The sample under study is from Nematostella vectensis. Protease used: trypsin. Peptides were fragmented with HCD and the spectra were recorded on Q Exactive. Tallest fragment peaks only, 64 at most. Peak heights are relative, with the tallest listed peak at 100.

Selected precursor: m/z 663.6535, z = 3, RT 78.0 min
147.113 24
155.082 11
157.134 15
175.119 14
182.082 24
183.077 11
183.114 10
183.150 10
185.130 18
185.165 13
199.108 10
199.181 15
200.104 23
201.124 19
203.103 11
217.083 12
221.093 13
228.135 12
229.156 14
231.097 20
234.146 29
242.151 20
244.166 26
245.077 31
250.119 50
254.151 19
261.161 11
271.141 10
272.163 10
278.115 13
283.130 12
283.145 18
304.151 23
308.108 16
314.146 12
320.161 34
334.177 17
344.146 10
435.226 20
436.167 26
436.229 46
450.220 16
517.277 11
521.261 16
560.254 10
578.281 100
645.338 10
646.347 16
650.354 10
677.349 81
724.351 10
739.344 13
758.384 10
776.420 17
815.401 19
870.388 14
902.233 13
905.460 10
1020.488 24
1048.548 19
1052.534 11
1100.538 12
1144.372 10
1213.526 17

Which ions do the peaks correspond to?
[(147.113, "y1 +K"), (234.146, "y2 +S"), (450.220, "y4 +SE"), (521.261, "y5 +A"), (578.281, "y6 +G"), (677.349, "y7 +V"), (776.420, "y8 +V"), (905.460, "y9 +E"), (1020.488, "y10 +D"), (739.344, "b6"), (870.388, "b7 +M"), (1213.526, "b10 +VDE"), (283.145, "a2"), (228.135, "VGA internal"), (344.146, "VDE internal")]

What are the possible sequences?
FYKNGEMVDEVVGASESK - firm

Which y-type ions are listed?
y1, y2, y4, y5, y6, y7, y8, y9 and y10.

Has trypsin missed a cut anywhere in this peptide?
No cut occurred after K3, so the count is 1.

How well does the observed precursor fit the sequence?
Expected m/z 663.6472; deviation +9.5 ppm.

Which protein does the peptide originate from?
Thioredoxin (NEMVEDRAFT_v1g236543, A7RQN2), residues 76 to 93.